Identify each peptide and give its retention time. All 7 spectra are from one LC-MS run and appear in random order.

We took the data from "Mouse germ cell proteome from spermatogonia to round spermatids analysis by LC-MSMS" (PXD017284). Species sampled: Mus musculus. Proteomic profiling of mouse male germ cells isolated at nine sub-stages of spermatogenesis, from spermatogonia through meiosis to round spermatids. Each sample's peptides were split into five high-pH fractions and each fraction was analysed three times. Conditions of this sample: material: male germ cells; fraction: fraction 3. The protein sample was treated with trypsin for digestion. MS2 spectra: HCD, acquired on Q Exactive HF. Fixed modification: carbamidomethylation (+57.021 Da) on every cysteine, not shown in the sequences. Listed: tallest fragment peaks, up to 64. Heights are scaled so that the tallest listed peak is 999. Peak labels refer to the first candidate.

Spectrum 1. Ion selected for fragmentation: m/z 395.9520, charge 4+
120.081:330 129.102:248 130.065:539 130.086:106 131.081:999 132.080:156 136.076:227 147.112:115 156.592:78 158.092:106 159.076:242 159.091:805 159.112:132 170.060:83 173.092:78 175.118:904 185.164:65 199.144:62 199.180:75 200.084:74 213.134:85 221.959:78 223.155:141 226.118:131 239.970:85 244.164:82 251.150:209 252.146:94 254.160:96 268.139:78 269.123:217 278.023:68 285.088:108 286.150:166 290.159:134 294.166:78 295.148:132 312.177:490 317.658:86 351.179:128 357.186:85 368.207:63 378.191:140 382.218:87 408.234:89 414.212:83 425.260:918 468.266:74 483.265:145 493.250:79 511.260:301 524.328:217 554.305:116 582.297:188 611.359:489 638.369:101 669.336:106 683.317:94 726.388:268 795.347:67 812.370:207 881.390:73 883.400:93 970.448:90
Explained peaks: 131.081 is a_2, 156.592 is y_2(2+), 158.092 is y_1-17, 159.076 is b_2, 159.091 is immonium W, 175.118 is y_1, 213.134 is y_3(2+), 223.155 is LH-28 internal, 226.118 is PQ internal, 251.150 is LH internal, 254.160 is RP internal, 268.139 is ER-18 internal, 286.150 is ER internal, 294.166 is y_2-18, 295.148 is y_2-17, 312.177 is y_2, 357.186 is AER internal, 382.218 is RPQ internal, 408.234 is y_3-17, 425.260 is y_3, 511.260 is ERPQ internal, 524.328 is y_4, 611.359 is y_5, 726.388 is y_6
Candidate: SAERPQWDSVLHR, probability 99%
tR = 42.9 min

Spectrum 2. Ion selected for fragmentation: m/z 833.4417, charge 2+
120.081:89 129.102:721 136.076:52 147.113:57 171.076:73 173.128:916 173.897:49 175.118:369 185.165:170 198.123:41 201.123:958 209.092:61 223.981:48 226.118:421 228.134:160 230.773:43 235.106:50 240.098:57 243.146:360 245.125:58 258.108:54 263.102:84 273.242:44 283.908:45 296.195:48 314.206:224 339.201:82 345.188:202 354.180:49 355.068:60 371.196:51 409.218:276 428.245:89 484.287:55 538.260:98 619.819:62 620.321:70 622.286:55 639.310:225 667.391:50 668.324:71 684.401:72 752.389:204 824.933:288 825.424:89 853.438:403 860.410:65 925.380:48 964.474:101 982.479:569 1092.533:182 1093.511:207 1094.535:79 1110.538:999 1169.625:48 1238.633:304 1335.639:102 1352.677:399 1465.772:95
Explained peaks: 120.081 is immonium F, 173.128 is a_2, 175.118 is y_1, 201.123 is b_2, 228.134 is LN internal, 235.106 is FS internal, 240.098 is QE-18 internal, 243.146 is NK internal, 245.125 is y_2-17, 258.108 is QE internal, 296.195 is b_3-18, 314.206 is b_3, 409.218 is y_3, 428.245 is b_4, 484.287 is LNKQ internal, 538.260 is y_4, 619.819 is y_10(2+), 620.321 is y_10(2+)+i, 622.286 is y_5-17, 639.310 is y_5, 668.324 is y_11-17(2+), 684.401 is b_6, 752.389 is y_6, 824.933 is p-17(2+), 853.438 is y_7, 964.474 is y_8-18, 982.479 is y_8, 1092.533 is y_9-18, 1093.511 is y_9-17, 1110.538 is y_9, 1238.633 is y_10, 1335.639 is y_11-17, 1352.677 is y_11
Candidate: SLLNKQETLTEFSR, probability 99%
tR = 52.5 min

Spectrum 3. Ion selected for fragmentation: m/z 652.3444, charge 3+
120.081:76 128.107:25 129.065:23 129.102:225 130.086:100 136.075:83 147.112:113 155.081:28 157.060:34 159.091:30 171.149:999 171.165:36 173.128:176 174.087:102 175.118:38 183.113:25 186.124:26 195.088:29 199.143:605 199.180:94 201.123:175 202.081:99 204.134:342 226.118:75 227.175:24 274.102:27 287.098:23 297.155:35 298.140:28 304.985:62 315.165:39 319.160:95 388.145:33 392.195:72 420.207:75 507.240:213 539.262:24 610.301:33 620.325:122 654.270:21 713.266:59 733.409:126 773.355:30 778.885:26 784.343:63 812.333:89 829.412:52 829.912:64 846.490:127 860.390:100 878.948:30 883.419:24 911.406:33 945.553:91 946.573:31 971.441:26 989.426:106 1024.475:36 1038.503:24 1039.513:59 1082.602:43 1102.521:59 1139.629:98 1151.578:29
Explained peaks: 129.102 is y_1-18, 130.086 is y_1-17, 147.112 is y_1, 171.149 is a_2, 173.128 is VT-28 internal, 183.113 is VT-18 internal, 186.124 is y_2-18, 195.088 is GH internal, 199.143 is b_2, 199.180 is IL-28 internal, 201.123 is VT internal, 204.134 is y_2, 227.175 is IL internal, 274.102 is TGD internal, 287.098 is GDN internal, 319.160 is y_3, 388.145 is TGDN internal, 420.207 is y_4, 507.240 is y_5, 620.325 is y_6, 733.409 is y_7, 778.885 is y_15(2+), 829.412 is y_16(2+), 829.912 is y_16(2+)+i, 846.490 is y_8, 878.948 is y_17(2+), 945.553 is y_9, 1082.602 is y_10, 1139.629 is y_11
Candidate: VVVTGDNMGHVILLSTDGK, probability 99%
Further peaks fit a co-eluting peptide: NSLESYAFNMK (2+, m/z 652.30): 202.081 is b_2, 315.165 is b_3, 392.195 is y_3, 539.262 is y_4, 610.301 is y_5, 860.390 is y_7, 1102.521 is y_9
tR = 62.5 min

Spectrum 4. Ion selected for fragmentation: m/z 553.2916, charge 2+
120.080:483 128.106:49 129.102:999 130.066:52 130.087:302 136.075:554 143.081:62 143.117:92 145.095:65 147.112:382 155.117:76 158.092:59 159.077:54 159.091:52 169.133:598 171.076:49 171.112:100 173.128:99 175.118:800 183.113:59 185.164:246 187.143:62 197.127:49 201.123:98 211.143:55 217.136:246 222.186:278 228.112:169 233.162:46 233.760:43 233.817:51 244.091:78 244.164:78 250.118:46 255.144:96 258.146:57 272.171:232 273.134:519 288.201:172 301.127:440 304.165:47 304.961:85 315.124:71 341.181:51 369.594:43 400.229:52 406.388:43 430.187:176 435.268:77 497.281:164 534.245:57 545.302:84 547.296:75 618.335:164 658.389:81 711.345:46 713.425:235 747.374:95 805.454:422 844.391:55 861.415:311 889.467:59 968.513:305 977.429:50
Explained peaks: 120.080 is immonium F, 136.075 is immonium Y, 158.092 is y_1-17, 175.118 is y_1, 273.134 is a_2, 301.127 is b_2, 304.165 is y_2, 430.187 is b_3-18, 545.302 is y_5, 658.389 is y_6, 805.454 is y_7, 968.513 is y_8
Candidate: HYFIAAVER, probability 99%
tR = 41.1 min

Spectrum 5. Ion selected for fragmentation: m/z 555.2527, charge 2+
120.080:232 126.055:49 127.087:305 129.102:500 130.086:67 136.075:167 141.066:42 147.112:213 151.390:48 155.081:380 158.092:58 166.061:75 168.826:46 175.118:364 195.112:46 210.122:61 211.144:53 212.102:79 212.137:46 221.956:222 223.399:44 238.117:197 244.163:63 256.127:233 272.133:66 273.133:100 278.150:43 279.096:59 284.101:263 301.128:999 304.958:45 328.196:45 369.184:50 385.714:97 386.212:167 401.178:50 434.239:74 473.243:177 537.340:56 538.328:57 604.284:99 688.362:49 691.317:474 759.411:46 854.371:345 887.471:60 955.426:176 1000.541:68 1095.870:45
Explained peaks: 127.087 is a_2, 136.075 is immonium Y, 155.081 is b_2, 158.092 is y_1-17, 175.118 is y_1, 212.102 is PN internal, 238.117 is b_3-18, 256.127 is b_3, 272.133 is y_2-17, 369.184 is y_3-17, 386.212 is y_3, 401.178 is b_4-18, 473.243 is y_4, 604.284 is y_5, 691.317 is y_6, 854.371 is y_7, 955.426 is y_8
Candidate: GPTYSMSPNR, probability 99%
tR = 26.2 min

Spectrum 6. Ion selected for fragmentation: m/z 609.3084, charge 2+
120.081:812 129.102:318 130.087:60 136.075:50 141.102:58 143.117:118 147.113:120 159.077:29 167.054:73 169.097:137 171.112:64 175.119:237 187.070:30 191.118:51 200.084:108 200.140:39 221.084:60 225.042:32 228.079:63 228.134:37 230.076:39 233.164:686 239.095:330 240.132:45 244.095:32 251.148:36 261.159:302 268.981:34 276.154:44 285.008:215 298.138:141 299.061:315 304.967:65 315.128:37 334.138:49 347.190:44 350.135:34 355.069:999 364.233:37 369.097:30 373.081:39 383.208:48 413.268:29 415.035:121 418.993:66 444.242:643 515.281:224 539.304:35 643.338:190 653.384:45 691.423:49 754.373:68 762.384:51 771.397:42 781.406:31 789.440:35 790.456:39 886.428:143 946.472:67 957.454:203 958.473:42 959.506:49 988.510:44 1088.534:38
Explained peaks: 120.081 is immonium F, 129.102 is y_1-18, 130.087 is y_1-17, 141.102 is AP-28 internal, 147.113 is y_1, 159.077 is AD-28 internal, 169.097 is AP internal, 187.070 is AD internal, 233.164 is a_2, 240.132 is AAP internal, 261.159 is b_2, 276.154 is y_2, 298.138 is PAE internal, 315.128 is ADQ internal, 334.138 is FAD internal, 347.190 is y_3, 444.242 is y_4, 515.281 is y_5, 643.338 is y_7, 754.373 is y_8-17, 771.397 is y_8, 886.428 is y_9, 957.454 is y_10
Candidate: LFADQGAAPAEK, probability 99%
tR = 31.4 min

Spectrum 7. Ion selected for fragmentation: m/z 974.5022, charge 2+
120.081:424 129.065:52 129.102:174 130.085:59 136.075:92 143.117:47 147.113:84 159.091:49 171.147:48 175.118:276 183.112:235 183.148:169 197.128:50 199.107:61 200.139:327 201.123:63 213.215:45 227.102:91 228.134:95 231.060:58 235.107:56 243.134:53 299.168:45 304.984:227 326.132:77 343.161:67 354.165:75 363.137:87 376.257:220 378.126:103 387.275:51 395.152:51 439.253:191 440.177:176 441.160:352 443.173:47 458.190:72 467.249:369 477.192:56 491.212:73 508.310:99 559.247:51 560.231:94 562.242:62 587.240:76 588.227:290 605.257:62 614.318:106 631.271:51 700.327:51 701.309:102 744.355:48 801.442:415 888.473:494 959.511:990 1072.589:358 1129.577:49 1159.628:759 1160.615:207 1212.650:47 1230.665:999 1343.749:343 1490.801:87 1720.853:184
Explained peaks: 120.081 is immonium F, 175.118 is y_1, 183.112 is SI-18 internal, 200.139 is a_2, 201.123 is SI internal, 228.134 is b_2, 231.060 is DD internal, 326.132 is b_3-17, 343.161 is b_3, 378.126 is DDF internal, 387.275 is y_3, 440.177 is b_4-18, 441.160 is b_4-17, 458.190 is b_4, 491.212 is DDFL internal, 587.240 is b_5-18, 588.227 is b_5-17, 605.257 is b_5, 700.327 is b_6-18, 701.309 is b_6-17, 801.442 is y_7, 888.473 is y_8, 959.511 is y_9, 1072.589 is y_10, 1159.628 is y_11, 1212.650 is y_12-18, 1230.665 is y_12, 1343.749 is y_13, 1490.801 is y_14, 1720.853 is y_16
Candidate: QVDDFLASIASPSTEVLR, probability 99%
tR = 80.3 min